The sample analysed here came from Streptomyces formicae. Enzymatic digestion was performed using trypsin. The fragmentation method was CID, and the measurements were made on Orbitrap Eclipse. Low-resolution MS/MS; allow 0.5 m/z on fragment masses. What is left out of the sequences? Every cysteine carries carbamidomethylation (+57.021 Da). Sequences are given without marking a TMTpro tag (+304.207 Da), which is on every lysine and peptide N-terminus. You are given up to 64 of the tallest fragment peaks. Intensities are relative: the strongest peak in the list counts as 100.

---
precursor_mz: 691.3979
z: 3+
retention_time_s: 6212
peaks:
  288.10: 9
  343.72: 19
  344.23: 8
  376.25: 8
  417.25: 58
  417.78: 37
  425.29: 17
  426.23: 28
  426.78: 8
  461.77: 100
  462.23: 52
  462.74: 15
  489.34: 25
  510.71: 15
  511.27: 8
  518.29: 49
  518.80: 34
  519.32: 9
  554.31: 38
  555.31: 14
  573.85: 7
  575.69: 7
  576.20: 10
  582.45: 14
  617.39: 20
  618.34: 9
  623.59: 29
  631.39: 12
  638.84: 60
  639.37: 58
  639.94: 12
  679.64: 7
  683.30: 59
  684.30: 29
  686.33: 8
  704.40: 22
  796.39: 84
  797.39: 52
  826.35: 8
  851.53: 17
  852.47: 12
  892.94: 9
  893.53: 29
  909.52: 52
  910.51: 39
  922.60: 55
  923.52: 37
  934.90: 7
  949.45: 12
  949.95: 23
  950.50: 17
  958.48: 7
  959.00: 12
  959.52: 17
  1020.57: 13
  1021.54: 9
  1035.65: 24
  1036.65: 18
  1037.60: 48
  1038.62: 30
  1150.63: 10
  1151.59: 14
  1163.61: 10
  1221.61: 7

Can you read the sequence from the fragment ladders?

The precursor's neutral mass is 2071.172 Da, given m/z 691.3979 and charge 3+.

The y ladder begins at 19.018 (water plus a proton) and is read from the C-terminus:
y2 288.10: +269.08 = possibly L/I + R (order not shown)
y3 425.29: +137.19 = H
y4 554.31: +129.02 = E
y5 683.30: +128.99 = E
y6 796.39: +113.09 = L/I
y7 909.52: +113.13 = L/I
y8 1037.60: +128.08 = Q
y9 1150.63: +113.03 = L/I
y10 1221.61: +70.98 = A
Last y ion to MH+: 850.57 = possibly K(+304.21) + N, after taking off the terminal +304.21 (order not shown)

b ions, from the N-terminus, starting at a proton (1.007):
b1 376.25: +375.24 = A with the terminal +304.21
b2 489.34: +113.09 = L/I
b3 617.39: +128.05 = Q
b4 704.40: +87.01 = S
b5 851.53: +147.13 = F
b6 922.60: +71.07 = A
b7 1035.65: +113.05 = L/I
b8 1163.61: +127.96 = Q

The steps fix ALQSFALQLLEEH(269.08 Da), where a mass stands for residues that they leave open. Each L may be isoleucine.

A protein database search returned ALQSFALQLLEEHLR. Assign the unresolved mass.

LR weighs 269.185, for the gap of 269.08.
Whole peptide: calculated 2071.175 Da, measured 2071.172.

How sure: 0.99
Ion assignments: 288.10 is y2, 425.29 is y3, 554.31 is y4, 683.30 is y5, 796.39 is y6, 909.52 is y7, 1037.60 is y8, 1150.63 is y9, 576.20 is y9^2, 1221.61 is y10, 376.25 is b1, 489.34 is b2, 617.39 is b3, 704.40 is b4, 851.53 is b5, 922.60 is b6, 1035.65 is b7, 518.29 is b7^2, 1163.61 is b8, 582.45 is b8^2, 638.84 is b9^2, 892.94 is b13^2, 949.95 is b14^2, 1020.57 is y8-NH3, 555.31 is y4 isotope, 618.34 is b3 isotope, 684.30 is y5 isotope, 797.39 is y6 isotope, 852.47 is b5 isotope, 923.52 is b6 isotope, 1021.54 is y8-NH3 isotope, 1036.65 is b7 isotope, 1038.62 is y8 isotope